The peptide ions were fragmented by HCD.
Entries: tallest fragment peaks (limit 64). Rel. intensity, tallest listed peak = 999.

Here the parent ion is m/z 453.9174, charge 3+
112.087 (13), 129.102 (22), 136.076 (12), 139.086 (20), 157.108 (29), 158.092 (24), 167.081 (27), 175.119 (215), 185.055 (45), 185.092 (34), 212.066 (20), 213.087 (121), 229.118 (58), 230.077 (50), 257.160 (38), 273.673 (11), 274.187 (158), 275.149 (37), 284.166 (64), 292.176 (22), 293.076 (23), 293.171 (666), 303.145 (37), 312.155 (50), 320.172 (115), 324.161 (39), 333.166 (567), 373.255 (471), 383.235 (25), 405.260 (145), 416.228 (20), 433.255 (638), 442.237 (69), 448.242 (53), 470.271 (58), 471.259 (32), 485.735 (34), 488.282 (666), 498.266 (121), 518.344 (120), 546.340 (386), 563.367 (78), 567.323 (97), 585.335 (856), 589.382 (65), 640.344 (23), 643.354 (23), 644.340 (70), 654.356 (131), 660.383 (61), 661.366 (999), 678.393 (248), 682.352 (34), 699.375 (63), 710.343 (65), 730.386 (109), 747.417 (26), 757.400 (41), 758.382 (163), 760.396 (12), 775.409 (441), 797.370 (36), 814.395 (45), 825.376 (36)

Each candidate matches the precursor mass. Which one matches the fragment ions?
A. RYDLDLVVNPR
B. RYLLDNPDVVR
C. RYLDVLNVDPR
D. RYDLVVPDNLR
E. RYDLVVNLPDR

Best fit: B
Matched b and y ions by option: 2 for A, 13 for B, 3 for C, 2 for D and 2 for E.

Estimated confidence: 99%
Peak identities: immonium R-NH3 112.087 | immonium Y 136.076 | y1-H2O+ 157.108 | y1-NH3+ 158.092 | y1+ 175.119 | int(PD-CO) 185.092 | int(PD) 213.087 | int(LD) 229.118 | int(DN) 230.077 | y2-NH3+ 257.160 | b4++ 273.673 | y2+ 274.187 | y5-H2O++ 284.166 | a2+ 292.176 | y5++ 293.171 | b2-NH3+ 303.145 | int(PDV) 312.155 | b2+ 320.172 | y3+ 373.255 | a3+ 405.260 | b3-NH3+ 416.228 | b3+ 433.255 | p-NH3+++ 448.242 | y4-H2O+ 470.271 | y4-NH3+ 471.259 | b8-NH3++ 485.735 | y4+ 488.282 | a4+ 518.344 | b4+ 546.340 | y5-H2O+ 567.323 | y5+ 585.335 | b5-H2O+ 643.354 | b5-NH3+ 644.340 | b5+ 661.366 | y6-NH3+ 682.352 | y6+ 699.375 | a6+ 747.417 | b6-H2O+ 757.400 | b6-NH3+ 758.382 | b6+ 775.409